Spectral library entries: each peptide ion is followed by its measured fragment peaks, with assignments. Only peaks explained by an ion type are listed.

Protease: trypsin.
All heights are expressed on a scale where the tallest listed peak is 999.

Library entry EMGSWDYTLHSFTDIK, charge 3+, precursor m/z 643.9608
110.071	252	immonium H
120.081	585	immonium F
129.102	999	y1-H2O
136.075	305	immonium Y
147.112	568	y1
159.090	712	immonium W
233.098	426	a2
260.196	663	y2
459.253	199	y4-NH3
710.372	372	y6
847.433	528	y7
1061.574	235	y9
1224.621	262	y10
1339.661	372	y11
1525.748	188	y12
Confidence in the match: near certain, 99%

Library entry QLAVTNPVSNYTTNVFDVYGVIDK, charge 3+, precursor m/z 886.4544
101.070	100	a1
120.080	119	immonium F
136.075	999	immonium Y
187.110	232	int. VS
197.127	194	int. PV
216.097	166	int. TN
242.149	266	b2
262.139	254	y2
296.160	119	b3-NH3
313.187	240	b3
375.224	315	y3
435.188	522	int. DVYG
531.309	343	y5
561.265	123	int. PVSNY
609.334	378	b6-H2O
627.347	441	b6
662.315	96	int. PVSNYT
694.379	448	y6
793.442	306	y7
908.471	391	y8
1006.522	132	b10-H2O
1055.541	982	y9
1154.611	208	y10
1169.596	99	b11-H2O
1268.653	236	y11
1369.700	201	y12
1470.746	157	y13
Confidence in the match: near certain, 99%